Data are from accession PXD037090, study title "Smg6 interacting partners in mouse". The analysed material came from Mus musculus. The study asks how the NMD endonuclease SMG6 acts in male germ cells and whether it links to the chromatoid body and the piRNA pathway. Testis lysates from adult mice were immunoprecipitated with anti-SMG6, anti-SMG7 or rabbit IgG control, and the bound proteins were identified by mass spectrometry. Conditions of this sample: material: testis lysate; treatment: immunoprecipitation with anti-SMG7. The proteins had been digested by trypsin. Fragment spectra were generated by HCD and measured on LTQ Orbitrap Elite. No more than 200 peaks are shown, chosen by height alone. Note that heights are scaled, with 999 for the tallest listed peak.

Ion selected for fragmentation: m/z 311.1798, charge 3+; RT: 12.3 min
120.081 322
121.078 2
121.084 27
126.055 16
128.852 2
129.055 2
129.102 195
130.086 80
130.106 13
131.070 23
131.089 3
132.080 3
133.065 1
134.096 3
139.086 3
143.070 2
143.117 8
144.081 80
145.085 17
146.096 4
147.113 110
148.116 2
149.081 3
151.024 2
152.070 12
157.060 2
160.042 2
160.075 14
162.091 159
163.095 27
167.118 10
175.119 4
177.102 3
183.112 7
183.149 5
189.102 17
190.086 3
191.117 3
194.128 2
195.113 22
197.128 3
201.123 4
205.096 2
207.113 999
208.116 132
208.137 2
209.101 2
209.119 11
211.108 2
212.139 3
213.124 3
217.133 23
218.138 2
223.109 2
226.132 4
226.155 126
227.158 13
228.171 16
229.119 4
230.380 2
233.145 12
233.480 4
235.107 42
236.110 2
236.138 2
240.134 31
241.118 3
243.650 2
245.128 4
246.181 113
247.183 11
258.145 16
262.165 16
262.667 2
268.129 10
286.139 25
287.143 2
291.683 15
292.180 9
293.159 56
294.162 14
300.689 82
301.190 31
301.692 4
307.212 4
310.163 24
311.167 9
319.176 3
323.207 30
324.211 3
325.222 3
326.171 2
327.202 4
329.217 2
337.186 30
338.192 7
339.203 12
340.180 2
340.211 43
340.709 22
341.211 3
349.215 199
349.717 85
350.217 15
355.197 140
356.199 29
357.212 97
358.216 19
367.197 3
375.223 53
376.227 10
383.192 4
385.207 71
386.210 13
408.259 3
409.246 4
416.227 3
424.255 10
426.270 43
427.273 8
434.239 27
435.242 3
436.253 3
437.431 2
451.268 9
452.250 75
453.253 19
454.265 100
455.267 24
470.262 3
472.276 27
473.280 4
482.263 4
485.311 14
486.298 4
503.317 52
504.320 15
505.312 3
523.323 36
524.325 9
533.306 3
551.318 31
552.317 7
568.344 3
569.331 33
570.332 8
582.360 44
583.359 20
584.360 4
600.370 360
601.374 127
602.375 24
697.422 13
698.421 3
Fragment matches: 147.113 [y1] | 246.181 [y2] | 375.223 [y3] | 503.317 [y4] | 600.370 [y5] | 300.689 [y5²⁺] | 697.422 [y6] | 349.215 [y6²⁺] | 233.145 [y6³⁺] | 235.107 [b2] | 129.102 [y1-H2O] | 130.086 [y1-NH3] | 228.171 [y2-H2O] | 357.212 [y3-H2O] | 485.311 [y4-H2O] | 243.650 [y4-NH3²⁺] | 582.360 [y5-H2O] | 291.683 [y5-H2O²⁺] | 340.211 [y6-H2O²⁺] | 207.113 [a2] | 167.118 [internal PP-CO] | 195.113 [internal PP] | 201.123 [internal EV-CO] | 211.108 [internal EV-H2O] | 217.133 [internal FP-CO] | 226.155 [internal PK] | 229.119 [internal EV] | 240.134 [internal KE-H2O] | 245.128 [internal FP] | 258.145 [internal KE] | 323.207 [internal PPK] | 337.186 [internal PKE-H2O] | 355.197 [internal PKE] | 452.250 [internal PPKE] | 454.265 [internal PKEV] | 551.318 [internal PPKEV] | 120.081 [imm F] | 121.084 [imm F isotope] | 130.106 [y1-H2O isotope] | 131.089 [y1-NH3 isotope] | 148.116 [y1 isotope] | 208.116 [a2 isotope] | 209.119 [a2 2nd isotope] | 218.138 [internal FP-CO isotope] | 227.158 [internal PK isotope] | 233.480 [y6³⁺ isotope] | 236.110 [b2 isotope] | 247.183 [y2 isotope] | 301.190 [y5²⁺ isotope] | 301.692 [y5²⁺ 2nd isotope] | 324.211 [internal PPK isotope] | 338.192 [internal PKE-H2O isotope] | 349.717 [y6²⁺ isotope] | 350.217 [y6²⁺ 2nd isotope] | 356.199 [internal PKE isotope] | 358.216 [y3-H2O isotope] | 376.227 [y3 isotope] | 453.253 [internal PPKE isotope] | 455.267 [internal PKEV isotope] | 504.320 [y4 isotope] | 552.317 [internal PPKEV isotope] | 583.359 [y5-H2O isotope] | 584.360 [y5-H2O 2nd isotope] | 601.374 [y5 isotope] | 602.375 [y5 2nd isotope] | 698.421 [y6 isotope]
Top hit: SFPPKEVK
P(correct): 99%
Modifications: none
Monoisotopic mass: 930.5175 Da
Precursor mass error: +0.1 ppm
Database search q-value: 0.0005
Neutral mass: 930.518 Da